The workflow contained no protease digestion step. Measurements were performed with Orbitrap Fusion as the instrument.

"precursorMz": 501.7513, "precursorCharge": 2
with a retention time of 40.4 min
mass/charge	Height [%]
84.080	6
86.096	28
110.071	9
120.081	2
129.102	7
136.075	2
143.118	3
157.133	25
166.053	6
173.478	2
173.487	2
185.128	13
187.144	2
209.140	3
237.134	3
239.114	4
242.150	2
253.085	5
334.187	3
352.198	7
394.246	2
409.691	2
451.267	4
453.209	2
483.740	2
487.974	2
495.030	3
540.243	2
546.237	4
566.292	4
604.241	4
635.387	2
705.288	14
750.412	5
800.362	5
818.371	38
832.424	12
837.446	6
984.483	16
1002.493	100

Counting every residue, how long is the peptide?
Residues: 9.

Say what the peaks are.
1002.493: prec | 818.371: y7 | 86.096: L/I immonium | 157.133: a2 | 705.288: y6 | 185.128: b2 | 110.071: H immonium | 352.198: internal LTH | 166.053: y1 | 837.446: b8 | 253.085: y2 | 800.362: y7-H2O | 750.412: b7 | 604.241: y5 | 451.267: internal LTHV | 239.114: internal TH | 334.187: internal LTH-H2O | 237.134: internal HV | 209.140: internal HV-CO | 453.209: internal THVD | 635.387: b6 | 409.691: y7 2+ | 540.243: y5-CH4SO

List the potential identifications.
{"ALLTHVDSM(ox)": "99%"}